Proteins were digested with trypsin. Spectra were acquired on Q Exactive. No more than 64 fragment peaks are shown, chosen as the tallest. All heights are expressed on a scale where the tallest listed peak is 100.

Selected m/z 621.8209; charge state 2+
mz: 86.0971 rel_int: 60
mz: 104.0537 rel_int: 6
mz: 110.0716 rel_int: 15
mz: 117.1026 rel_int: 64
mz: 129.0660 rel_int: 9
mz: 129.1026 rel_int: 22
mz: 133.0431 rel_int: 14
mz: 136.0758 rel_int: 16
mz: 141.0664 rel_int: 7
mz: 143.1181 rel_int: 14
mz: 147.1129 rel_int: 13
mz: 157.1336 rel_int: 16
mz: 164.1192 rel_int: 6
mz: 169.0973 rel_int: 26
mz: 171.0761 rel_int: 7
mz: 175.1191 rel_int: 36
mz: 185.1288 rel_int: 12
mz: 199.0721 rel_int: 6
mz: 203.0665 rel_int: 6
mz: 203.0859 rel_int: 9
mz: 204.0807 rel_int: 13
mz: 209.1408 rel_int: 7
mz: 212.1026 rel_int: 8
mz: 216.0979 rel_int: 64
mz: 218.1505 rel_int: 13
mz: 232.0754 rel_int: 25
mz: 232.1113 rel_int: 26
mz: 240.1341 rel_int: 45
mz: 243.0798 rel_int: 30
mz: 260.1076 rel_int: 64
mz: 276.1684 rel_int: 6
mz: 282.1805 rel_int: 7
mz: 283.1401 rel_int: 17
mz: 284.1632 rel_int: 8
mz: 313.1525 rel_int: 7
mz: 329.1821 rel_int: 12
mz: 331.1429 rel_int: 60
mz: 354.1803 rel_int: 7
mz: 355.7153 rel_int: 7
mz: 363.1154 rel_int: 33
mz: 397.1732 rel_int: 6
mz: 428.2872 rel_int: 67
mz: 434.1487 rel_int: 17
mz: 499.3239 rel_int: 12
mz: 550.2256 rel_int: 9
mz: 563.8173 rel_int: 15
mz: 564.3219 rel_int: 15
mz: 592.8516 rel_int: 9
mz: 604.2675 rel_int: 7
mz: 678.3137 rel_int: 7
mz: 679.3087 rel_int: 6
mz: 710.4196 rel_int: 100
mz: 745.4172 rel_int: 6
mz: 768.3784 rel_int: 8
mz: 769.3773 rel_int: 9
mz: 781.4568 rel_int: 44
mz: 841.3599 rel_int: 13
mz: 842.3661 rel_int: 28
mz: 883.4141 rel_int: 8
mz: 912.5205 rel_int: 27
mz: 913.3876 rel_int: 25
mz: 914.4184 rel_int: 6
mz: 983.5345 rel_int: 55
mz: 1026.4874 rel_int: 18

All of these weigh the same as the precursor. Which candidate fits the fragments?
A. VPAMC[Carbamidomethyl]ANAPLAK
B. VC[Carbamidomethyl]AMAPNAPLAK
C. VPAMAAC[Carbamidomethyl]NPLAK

B fits best.

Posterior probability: 0.99
Marked peaks: y7 (710.4196) | y4 (428.2872) | b2 (260.1076) | b3 (331.1429) | Imm-L/I (86.0971) | y10 (983.5345) | y8 (781.4568) | internal-C[Carbamidomethyl]AM (363.1154) | a2 (232.1113) | y1-H2O (129.1026) | internal-APN (283.1401) | Imm-C(cam) (133.0431) | y2 (218.1505) | y1 (147.1129) | y5 (499.3239) | internal-APL (282.1805) | y7++ (355.7153) | internal-APNA (354.1803) | Imm-M (104.0537)